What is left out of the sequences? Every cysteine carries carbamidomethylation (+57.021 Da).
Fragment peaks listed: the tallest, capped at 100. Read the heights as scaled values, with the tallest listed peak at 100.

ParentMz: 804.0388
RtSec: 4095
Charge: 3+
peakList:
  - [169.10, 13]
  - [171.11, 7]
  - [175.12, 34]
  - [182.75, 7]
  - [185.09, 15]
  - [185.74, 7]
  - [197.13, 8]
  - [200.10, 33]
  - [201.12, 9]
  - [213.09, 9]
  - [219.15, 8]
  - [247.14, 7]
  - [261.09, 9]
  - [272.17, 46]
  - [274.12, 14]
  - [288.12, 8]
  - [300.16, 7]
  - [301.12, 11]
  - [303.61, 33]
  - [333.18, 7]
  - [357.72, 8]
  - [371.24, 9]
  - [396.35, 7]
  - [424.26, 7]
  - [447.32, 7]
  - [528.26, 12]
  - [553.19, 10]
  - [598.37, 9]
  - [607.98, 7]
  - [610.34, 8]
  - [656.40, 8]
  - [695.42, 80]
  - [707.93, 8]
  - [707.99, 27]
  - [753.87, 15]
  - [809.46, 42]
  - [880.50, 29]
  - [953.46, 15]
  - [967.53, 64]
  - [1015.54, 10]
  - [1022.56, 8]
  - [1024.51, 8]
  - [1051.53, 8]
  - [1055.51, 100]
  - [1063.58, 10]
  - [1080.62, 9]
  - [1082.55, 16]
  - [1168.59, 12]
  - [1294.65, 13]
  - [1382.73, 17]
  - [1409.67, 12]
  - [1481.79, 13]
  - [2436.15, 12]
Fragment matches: y1 +R = 175.12 | y2 +P = 272.17 | y3 +V = 371.24 | y5 +LN = 598.37 | y6 +P = 695.42 | y7 +N = 809.46 | y8 +A = 880.50 | y9 +S = 967.53 | y10 +I = 1080.62 | b2 +VF = 247.14 | y10-NH3 = 1063.58 | a2 = 219.15 | int(ETG) = 288.12 | int(PLNV) = 424.26 | int(FCNM) = 553.19
Best candidate: VFCNMETGETCISANPLNVPR picked at isotope +1
Confidence: 90%
Elemental formula: C100H161N29O34S3 | Calculated monoisotopic mass: 2408.0923 Da | Intensity explained: 41% | Bond coverage: 10 of 20 | Protein: Collagen alpha-1(III) chain (COL3A1, P02461) | Species: Homo sapiens

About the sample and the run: Species sampled: Homo sapiens. The study tests a serum- and albumin-free culture approach for adipose-derived stem cells (ASCs) and uses it to assess how hypoxia changes the ASC proteome. ASCs from three donors were preconditioned for 24 h at 20 % or 1 % oxygen. Conditioned medium was split into a secretome (>30 kDa) and a peptidome (3–30 kDa) fraction, cell lysates gave the proteome, and each was measured in four biological replicates by label-free LC-MS/MS. Protease for the digest: trypsin. For these spectra the fragmentation method was HCD.